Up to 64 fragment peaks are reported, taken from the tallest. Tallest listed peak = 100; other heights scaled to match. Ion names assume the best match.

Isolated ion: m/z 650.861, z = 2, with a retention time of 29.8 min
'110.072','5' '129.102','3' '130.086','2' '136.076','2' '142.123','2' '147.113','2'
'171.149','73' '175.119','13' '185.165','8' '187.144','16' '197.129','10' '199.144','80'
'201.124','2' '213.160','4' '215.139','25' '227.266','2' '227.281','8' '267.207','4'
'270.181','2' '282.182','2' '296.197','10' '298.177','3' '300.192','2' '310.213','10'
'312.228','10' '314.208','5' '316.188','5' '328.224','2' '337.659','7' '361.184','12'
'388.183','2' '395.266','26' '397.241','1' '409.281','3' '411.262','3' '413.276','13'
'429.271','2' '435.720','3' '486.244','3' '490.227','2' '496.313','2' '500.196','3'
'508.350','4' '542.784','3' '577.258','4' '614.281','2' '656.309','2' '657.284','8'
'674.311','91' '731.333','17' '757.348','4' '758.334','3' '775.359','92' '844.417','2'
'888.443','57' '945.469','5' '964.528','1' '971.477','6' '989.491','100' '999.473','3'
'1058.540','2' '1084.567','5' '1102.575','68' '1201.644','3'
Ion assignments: y9 (989.491), y7 (775.359), y6 (674.311), b2 (199.144), a2 (171.149), y10 (1102.575), y8 (888.443), b4-H2O (395.266), internal IT (215.139), internal IT-CO (187.144), b4 (413.276), y1 (175.119), y3 (361.184), internal ITI-H2O (310.213), b3 (312.228), internal IT-H2O (197.129), internal VIT-H2O (296.197), y6-NH3 (657.284), internal VI-CO (185.165), y6++ (337.659), y9-H2O (971.477), internal TIT (316.188), internal VIT (314.208), y10-H2O (1084.567), internal VI (213.160), y5 (577.258), b5-H2O (508.350), y7-H2O (757.348), y7-NH3 (758.334), internal PSEGE (500.196), y11 (1201.644), y9-H2O++ (486.244), internal TIT-H2O (298.177), y8-H2O++ (435.720), y10-H2O++ (542.784), y7++ (388.183), y4 (490.227), internal ITI (328.224), internal ITIT (429.271)
Peptide candidates:
1. VVITITPSEGER 0.99
PTMs: none
Formula: C56H97N15O20
Theoretical neutral mass: 1299.7034 Da
Share of listed intensity explained: 91%
Backbone bonds with an ion: 10 of 11
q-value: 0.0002
Measured neutral mass: 1299.707 Da
Peptide ends: one end was not made by the enzyme
Order not shown by the fragments: G10-E11

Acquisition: Proteins were digested with trypsin. Spectra were acquired by HCD fragmentation.